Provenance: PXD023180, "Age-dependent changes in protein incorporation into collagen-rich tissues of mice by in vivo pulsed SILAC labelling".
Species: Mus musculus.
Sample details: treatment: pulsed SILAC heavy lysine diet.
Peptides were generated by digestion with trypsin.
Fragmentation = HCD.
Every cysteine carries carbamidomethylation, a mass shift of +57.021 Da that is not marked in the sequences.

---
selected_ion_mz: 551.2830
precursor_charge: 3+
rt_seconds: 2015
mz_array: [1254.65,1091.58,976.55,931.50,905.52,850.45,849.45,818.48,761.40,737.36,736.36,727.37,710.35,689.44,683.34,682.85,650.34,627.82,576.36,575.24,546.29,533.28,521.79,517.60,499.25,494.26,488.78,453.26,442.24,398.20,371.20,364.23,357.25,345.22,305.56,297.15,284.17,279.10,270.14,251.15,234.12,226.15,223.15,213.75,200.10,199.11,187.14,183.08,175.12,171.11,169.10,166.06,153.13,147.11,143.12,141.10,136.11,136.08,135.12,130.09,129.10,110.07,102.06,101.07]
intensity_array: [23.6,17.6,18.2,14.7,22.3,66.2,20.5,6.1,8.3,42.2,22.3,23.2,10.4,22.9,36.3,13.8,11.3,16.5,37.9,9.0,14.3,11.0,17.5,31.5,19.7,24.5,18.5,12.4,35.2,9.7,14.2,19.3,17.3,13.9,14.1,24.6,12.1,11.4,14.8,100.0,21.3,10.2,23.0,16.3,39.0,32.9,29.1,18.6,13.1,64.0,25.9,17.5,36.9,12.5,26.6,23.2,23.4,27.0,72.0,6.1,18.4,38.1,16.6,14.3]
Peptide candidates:
  TPAQYDASELK(+6)ASMK(+6), probability 0.99
PTMs: a heavy SILAC label on K11 and a heavy SILAC label on K15
Error: -3.3 ppm
Organism: Mus musculus
Residues whose order the peaks leave open: none
What each peak is: Q immonium = 101.07; E immonium = 102.06; y1-H2O = 135.12; Y immonium = 136.08; y1-NH3 = 136.11; y1 = 153.13; a2 = 171.11; b2 = 199.11; b3 = 270.14; y2 = 284.17; int. PAQ = 297.15; y6^2+ = 345.22; y3 = 371.20; b4 = 398.20; y4 = 442.24; y8^2+ = 453.26; y9^2+ = 488.78; y14^3+ = 517.60; y10^2+ = 546.29; int. PAQYD = 575.24; y5 = 576.36; y11^2+ = 627.82; y12-H2O^2+ = 682.85; y12-NH3^2+ = 683.34; y6 = 689.44; y13^2+ = 727.37; y7 = 818.48; y8 = 905.52; y9 = 976.55; y10 = 1091.58; y11 = 1254.65